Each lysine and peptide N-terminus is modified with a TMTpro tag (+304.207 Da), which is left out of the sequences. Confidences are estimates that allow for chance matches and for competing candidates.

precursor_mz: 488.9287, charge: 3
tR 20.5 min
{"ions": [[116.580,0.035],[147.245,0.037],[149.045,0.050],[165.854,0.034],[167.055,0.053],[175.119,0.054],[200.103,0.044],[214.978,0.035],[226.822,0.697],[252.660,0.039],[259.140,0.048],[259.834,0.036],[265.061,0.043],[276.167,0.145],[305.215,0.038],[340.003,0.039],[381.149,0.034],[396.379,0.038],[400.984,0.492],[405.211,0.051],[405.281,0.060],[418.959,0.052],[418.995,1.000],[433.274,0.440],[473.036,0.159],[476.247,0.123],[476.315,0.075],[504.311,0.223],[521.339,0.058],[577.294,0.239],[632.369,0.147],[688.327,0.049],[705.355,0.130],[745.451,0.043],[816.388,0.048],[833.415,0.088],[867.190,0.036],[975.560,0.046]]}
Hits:
1) QAQQQTAETR	secure
Modifications: only the fixed ones
Calculated mass: 1463.7653 Da
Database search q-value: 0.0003
Ions assigned:
175.119	y1
276.167	y2
405.211	y3
476.247	y4
577.294	y5
705.355	y6
833.415	y7
433.274	b1
504.311	b2
632.369	b3
259.140	y2-NH3
688.327	y6-NH3
816.388	y7-NH3
405.281	a1
476.315	a2
305.215	tag ion

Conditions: Digested with trypsin. Mass spectrometer used: Orbitrap Fusion Lumos.